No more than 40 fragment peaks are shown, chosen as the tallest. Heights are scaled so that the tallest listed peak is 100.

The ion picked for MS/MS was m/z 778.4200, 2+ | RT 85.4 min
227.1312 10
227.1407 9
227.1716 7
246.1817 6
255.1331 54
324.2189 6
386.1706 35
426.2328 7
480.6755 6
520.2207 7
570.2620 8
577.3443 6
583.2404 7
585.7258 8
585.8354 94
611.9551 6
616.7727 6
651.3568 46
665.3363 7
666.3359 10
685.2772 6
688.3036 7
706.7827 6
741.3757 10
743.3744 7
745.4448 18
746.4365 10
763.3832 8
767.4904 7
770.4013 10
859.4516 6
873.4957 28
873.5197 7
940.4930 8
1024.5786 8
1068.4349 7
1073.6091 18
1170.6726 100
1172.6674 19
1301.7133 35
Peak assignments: y2 (246.1817) | y7 (745.4448) | y8 (873.4957) | y10 (1073.6091) | y11 (1170.6726) | y11(2+) (585.8354) | y12 (1301.7133) | y12(2+) (651.3568) | b2 (255.1331) | b3 (386.1706) | b5 (570.2620) | b6-H2O (665.3363) | a2 (227.1407) | internal-PSIQ (426.2328)
Match: (+26)-EVMPSIQSLDALVK
ID confidence: probable
Competing matches: none found
Mods: an acetaldehyde adduct on the N-terminus
Calculated mass: 1554.8327 Da
Mass error: -4.7 ppm
Matched intensity: 69%
Bond coverage: 7 of 13
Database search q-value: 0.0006
From protein: Gastrokine-1 (GKN1, Q9NS71)
Protein positions: 89-102
Observed mass: 1554.825 Da
Order not fixed by the main ion series: E1-V2, S8-L12, V13-K14

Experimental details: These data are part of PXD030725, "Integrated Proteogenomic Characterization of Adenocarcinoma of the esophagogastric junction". Sample organism: Homo sapiens. Experimental condition: material: esophagogastric junction tissue. Protease used: trypsin. For these measurements the instrument was autoflex.